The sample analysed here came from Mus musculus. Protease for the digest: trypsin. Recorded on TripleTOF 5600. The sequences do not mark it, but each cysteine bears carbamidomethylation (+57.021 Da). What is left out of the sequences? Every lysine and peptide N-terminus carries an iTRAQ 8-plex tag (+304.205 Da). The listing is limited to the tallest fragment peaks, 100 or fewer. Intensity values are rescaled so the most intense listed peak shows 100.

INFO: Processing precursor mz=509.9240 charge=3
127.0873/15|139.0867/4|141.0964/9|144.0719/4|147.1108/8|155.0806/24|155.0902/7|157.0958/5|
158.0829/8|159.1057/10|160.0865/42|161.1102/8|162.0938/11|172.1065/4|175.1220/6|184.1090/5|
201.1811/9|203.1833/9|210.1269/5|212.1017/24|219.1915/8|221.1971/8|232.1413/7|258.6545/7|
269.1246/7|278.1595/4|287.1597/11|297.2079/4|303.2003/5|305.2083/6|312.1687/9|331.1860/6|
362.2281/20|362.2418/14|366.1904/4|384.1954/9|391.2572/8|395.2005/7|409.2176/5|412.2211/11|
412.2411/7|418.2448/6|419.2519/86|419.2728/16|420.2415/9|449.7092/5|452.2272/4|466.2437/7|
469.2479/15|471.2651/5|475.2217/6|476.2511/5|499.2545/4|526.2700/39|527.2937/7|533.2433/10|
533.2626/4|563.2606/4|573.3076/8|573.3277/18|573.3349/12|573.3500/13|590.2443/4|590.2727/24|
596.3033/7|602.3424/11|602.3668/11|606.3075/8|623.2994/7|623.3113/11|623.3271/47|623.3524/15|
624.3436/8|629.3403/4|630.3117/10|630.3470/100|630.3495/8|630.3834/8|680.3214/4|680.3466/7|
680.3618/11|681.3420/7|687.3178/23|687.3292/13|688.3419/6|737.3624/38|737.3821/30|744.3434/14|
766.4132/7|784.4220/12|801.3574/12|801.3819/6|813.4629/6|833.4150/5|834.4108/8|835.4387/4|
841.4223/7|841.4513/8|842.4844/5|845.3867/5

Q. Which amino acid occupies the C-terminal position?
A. Arginine, R.

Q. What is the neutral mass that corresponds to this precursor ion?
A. 1526.750 Da, calculated as (m/z − 1.00728) × 3.

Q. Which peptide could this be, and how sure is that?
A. GGPGGPGGPGGPM[Oxidation]GR
Reliability: 0.99

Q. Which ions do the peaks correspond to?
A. 175.1220 y1 | 212.1017 int GPG | 232.1413 y2 | 269.1246 int GPGG | 362.2281 b1 | 391.2572 a2 | 419.2519 b2 | 449.7092 y10^2 | 469.2479 y5-CH4SO | 526.2700 y6-CH4SO | 533.2433 y5 | 573.3277 b4 | 590.2727 y6 | 623.3271 y7-CH4SO | 630.3495 b5 | 680.3466 y8-CH4SO | 687.3292 y7 | 737.3624 y9-CH4SO | 744.3434 y8 | 766.4132 b7-H2O | 784.4220 b7 | 801.3574 y9 | 841.4513 b8

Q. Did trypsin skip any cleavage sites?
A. Missed cleavages: none.

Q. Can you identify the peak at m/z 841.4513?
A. m/z: 841.4513 | Ion: b8 | Description: the first 8 residues (GGPGGPGG), charge 1+